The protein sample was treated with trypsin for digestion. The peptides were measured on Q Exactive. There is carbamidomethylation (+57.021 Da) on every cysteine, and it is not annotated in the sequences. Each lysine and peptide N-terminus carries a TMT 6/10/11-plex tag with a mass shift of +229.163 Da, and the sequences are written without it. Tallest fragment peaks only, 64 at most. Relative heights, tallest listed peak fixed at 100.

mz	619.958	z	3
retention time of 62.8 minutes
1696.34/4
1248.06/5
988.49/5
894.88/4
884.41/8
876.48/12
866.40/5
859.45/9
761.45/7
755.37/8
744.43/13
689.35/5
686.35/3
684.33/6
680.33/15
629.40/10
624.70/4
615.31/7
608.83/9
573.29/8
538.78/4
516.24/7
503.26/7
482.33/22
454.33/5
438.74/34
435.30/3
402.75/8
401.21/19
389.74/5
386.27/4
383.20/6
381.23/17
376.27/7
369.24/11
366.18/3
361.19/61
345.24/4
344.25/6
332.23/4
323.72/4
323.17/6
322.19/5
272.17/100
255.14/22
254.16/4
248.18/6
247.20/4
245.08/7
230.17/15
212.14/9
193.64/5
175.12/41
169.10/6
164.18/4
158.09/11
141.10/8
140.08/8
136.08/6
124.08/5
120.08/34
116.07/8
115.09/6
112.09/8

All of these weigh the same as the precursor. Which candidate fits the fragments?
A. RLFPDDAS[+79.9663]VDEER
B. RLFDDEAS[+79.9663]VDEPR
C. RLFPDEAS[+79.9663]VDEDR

Answer: B
The b and y ion matches total 4 for A, 14 for B and 4 for C.

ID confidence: 0.99
What each peak is:
- 272.17: y2
- 175.12: y1
- 120.08: imm. F
- 438.74: b5++
- 482.33: b2-NH3
- 255.14: y2-NH3
- 401.21: y3
- 381.23: b4++
- 680.33: b10-H3PO4++
- 230.17: cleaved tag
- 744.43: b4-NH3
- 876.48: b5
- 158.09: y1-NH3
- 629.40: b3-NH3
- 859.45: b5-NH3
- 884.41: y8-H3PO4
- 755.37: y7-H3PO4
- 573.29: b8-H3PO4++
- 112.09: imm. R-NH3
- 516.24: y4
- 761.45: b4
- 245.08: int. DE
- 503.26: b6++
- 615.31: y5
- 383.20: y3-H2O
- 684.33: y6-H3PO4
- 988.49: b6-NH3
- 193.64: b1++
- 254.16: y2-H2O
- 538.78: b7++
- 386.27: b1
- 323.72: b3++